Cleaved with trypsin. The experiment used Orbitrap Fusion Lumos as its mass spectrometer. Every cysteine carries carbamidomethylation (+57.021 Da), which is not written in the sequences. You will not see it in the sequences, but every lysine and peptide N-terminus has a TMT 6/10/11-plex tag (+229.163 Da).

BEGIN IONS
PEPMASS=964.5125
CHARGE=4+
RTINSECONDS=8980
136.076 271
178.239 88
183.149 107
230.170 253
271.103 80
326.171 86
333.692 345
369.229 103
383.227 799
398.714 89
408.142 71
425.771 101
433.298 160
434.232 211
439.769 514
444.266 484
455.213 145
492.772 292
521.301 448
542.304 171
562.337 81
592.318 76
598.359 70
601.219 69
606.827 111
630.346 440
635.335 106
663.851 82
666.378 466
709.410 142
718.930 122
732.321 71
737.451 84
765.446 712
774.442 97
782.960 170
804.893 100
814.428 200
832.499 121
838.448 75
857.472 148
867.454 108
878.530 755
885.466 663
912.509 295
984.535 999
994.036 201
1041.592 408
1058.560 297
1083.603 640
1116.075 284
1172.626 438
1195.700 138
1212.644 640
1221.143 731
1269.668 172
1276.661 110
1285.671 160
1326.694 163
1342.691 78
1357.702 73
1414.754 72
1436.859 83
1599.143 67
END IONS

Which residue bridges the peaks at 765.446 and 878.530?
The difference is 113.084, which corresponds to leucine or isoleucine (L/I), residue mass 113.084.

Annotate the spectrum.
433.298 = y2 +GK, 562.337 = y3 +E, 709.410 = y4 +F, 838.448 = y5 +E, 1195.700 = y6 +K, 598.359 = y6++, 1436.859 = y8 +QL, 718.930 = y8++, 782.960 = y9++ +Q, 832.499 = y10++ +V, 912.509 = y11++ +C, 994.036 = y12++ +Y, 1058.560 = y13++ +E, 1116.075 = y14++ +D, 1221.143 = y16++ +PI, 814.428 = y16+++, 1285.671 = y17++ +E, 666.378 = b4, 333.692 = b4++, 765.446 = b5 +V, 383.227 = b5++, 878.530 = b6 +I, 439.769 = b6++, 1041.592 = b7 +Y, 521.301 = b7++, 1172.626 = b8 +M, 1414.754 = b10 +IE, 774.442 = y9-NH3++, 1276.661 = y17-H2O++, 737.451 = a5, 326.171 = internal PID, 408.142 = internal DEY, 455.213 = internal EPID, 136.076 = imm(Y), 230.170 = cleaved tag

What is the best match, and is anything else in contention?
HGLEVIYMIEPIDEYCVQQLKEFEGK, 99%

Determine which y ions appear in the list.
y2, y3, y4, y5, y6, y8, y9, y10, y11, y12, y13, y14, y16 and y17.

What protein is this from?
Heat shock protein 90 alpha family class A member 1 (HSP90AA1, A0ABI7XXT9), residues 570 to 595.

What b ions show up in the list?
b4, b5, b6, b7, b8 and b10.

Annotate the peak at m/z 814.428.
m/z 814.428, ion y16+++, the last 16 residues (PIDEYCVQQLKEFEGK), charge 3+.